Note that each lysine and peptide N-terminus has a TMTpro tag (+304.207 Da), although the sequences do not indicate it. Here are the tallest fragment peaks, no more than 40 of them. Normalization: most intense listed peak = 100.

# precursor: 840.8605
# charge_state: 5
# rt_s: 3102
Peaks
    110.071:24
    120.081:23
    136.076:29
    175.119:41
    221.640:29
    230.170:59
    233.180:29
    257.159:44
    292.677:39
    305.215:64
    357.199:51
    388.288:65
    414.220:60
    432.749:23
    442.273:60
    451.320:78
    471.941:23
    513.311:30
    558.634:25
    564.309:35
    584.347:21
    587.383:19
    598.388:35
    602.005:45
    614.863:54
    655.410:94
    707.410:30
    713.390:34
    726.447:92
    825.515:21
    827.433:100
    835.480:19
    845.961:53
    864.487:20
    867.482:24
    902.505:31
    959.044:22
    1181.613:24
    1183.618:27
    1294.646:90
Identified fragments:
451.320: y1
598.388: y2
655.410: y3
726.447: y4
825.515: y5
442.273: b1
221.640: b1^2+
513.311: b2
257.159: b2^2+
584.347: b3
292.677: b3^2+
713.390: b4
357.199: b4^2+
827.433: b5
414.220: b5^2+
707.410: b8^2+
471.941: b8^3+
845.961: b10^2+
564.309: b10^3+
902.505: b11^2+
602.005: b11^3+
959.044: b12^2+
587.383: internal PGK
864.487: internal PGKYN
110.071: imm. H
120.081: imm. F
136.076: imm. Y
305.215: cleaved tag
Potential peptides:
1) HAAENPGKYNILGTNTIM(ox)DKM(ox)MVAGFK, probability 0.35
2) HAAENPGKYNILGTNTIM(ox)DKMM(ox)VAGFK, probability 0.30
3) HAAENPGKYNILGTNTIMDKM(ox)M(ox)VAGFK, probability 0.30
Protein match: Heterogeneous nuclear ribonucleoprotein U (HNRNPU, Q00839); Position in protein: 517-543; Organism: Homo sapiens; Observed mass: 4199.266 Da

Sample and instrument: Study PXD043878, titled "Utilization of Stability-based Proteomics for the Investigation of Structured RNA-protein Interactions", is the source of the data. The material is from Homo sapiens. LNCaP nuclear lysates treated with RNA ligands; SPROX, TPP or triple helix pulldown; iFASP digestion, TMT 16-plex labelling, offline C18 cleanup; LC-MS/MS on Orbitrap Exploris 480. The peptides result from digestion with trypsin. The instrument in this experiment was Orbitrap Exploris 480; ions were fragmented by HCD.